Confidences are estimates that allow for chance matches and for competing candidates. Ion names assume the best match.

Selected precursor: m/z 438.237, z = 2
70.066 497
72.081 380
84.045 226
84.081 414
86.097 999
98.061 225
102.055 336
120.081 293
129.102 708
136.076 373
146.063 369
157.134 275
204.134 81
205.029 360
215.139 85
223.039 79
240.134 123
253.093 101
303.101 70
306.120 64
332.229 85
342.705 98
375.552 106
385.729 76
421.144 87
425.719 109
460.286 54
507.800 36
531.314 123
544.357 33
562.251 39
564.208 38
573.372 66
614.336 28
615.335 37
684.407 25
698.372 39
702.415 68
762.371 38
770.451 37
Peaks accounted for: 204.134 -> y2 +GK; 332.229 -> y3 +K; 460.286 -> y4 +Q; 573.372 -> y5 +L; 702.415 -> y6 +E; 303.101 -> b2 +(+42.01)-ME; 129.102 -> y1-H2O; 684.407 -> y6-H2O; 342.705 -> y6-H2O 2+; 146.063 -> a1; 84.045 -> immonium E-H2O; 84.081 -> immonium K-NH3; 86.097 -> immonium L/I; 102.055 -> immonium E
Proposed peptides: {"(+42.01)-MELQKGK": 0.99}
Formula: C37H66N10O12S
Explained intensity: 49%
Bond coverage: 5 of 6
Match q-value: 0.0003
From protein: Integrator complex subunit 3 (Ints3, Q7TPD0)

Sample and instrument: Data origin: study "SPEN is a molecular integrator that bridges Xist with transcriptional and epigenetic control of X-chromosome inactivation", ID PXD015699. Source species: Mus musculus. The protein sample was treated with trypsin for digestion. How were the spectra acquired? On Q Exactive HF-X, using HCD.